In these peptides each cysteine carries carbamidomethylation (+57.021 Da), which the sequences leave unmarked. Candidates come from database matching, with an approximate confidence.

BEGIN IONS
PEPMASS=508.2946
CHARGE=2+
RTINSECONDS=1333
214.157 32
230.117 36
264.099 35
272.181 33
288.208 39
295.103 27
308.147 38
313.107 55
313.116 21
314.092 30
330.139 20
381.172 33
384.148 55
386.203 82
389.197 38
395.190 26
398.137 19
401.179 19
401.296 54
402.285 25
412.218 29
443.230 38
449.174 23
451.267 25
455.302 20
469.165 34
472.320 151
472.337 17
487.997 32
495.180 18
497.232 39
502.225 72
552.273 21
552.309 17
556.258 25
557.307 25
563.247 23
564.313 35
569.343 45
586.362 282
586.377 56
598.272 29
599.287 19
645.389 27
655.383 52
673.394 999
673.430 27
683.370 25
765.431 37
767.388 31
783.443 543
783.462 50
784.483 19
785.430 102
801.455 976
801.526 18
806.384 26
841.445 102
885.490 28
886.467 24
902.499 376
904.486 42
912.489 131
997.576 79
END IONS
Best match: LTQSNAILR, high
Modifications: none
Formula: C43H78N14O14
Calculated monoisotopic mass: 1014.5822 Da
Precursor error: -7.4 ppm
Peak labels: 330.139 (int QSN), 386.203 (int SNAI), 412.218 (b4-H2O), 472.320 (y4), 586.362 (y5), 655.383 (y6-H2O), 673.394 (y6), 783.443 (y7-H2O), 801.455 (y7), 902.499 (y8)

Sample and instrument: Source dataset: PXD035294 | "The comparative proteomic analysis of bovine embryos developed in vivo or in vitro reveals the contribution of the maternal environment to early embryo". Sample: Bos taurus. Protein cleavage by trypsin. Instrument for these spectra: timsTOF.